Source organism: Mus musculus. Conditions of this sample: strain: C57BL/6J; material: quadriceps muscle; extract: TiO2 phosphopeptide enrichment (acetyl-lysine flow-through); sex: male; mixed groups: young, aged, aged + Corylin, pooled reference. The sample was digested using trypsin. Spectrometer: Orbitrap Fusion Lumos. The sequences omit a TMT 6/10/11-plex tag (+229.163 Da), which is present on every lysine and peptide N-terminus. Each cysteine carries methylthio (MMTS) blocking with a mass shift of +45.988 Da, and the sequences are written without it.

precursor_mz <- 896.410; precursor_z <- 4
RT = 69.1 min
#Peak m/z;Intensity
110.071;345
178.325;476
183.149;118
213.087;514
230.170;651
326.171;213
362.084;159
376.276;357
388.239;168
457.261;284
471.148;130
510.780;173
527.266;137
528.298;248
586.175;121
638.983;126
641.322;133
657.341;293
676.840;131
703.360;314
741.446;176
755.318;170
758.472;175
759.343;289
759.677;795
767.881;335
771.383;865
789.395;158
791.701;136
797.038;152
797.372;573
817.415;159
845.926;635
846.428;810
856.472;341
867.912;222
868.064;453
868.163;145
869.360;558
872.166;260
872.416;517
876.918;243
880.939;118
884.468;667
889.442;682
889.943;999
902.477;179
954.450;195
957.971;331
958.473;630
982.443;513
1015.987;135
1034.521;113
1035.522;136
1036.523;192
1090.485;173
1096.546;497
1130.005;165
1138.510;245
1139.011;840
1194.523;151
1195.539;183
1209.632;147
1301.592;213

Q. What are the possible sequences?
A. SAS(+79.97)AENIPDLPCDHSGVEGAAGELCPERK, almost certain

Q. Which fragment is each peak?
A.
ion	m/z
y15++ 13C	889.943
b6-H3PO4	771.383
y14++ 13C	846.428
y15++	889.442
b7-H3PO4	884.468
intact tag	230.170
y14++	845.926
y16++ 13C	958.473
b6	869.360
int. PD	213.087
b7	982.443
b9-H3PO4	1096.546
y1	376.276
immonium H	110.071
y12++	767.881
y16++	957.971
y11++	703.360
b5-H3PO4	657.341
y19+++	759.343
b3-H3PO4	457.261
b4-H3PO4	528.298
y19++	1138.510
int. IPD	326.171
a7	954.450
y4-NH3	741.446
y4	758.472
y6++	510.780
b5	755.318
b2	388.239
y19-NH3++	1130.005
int. PCD	362.084
y13++	817.415
y20+++	797.038
b9	1194.523
b10-H3PO4	1209.632
y16+++	638.983
int. PCDHS	586.175

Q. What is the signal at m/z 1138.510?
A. The m/z 1138.510 peak is y19++, meaning the last 19 residues (PCDHSGVEGAAGELCPERK), charge 2+.

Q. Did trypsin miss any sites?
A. 1 skipped, after R28.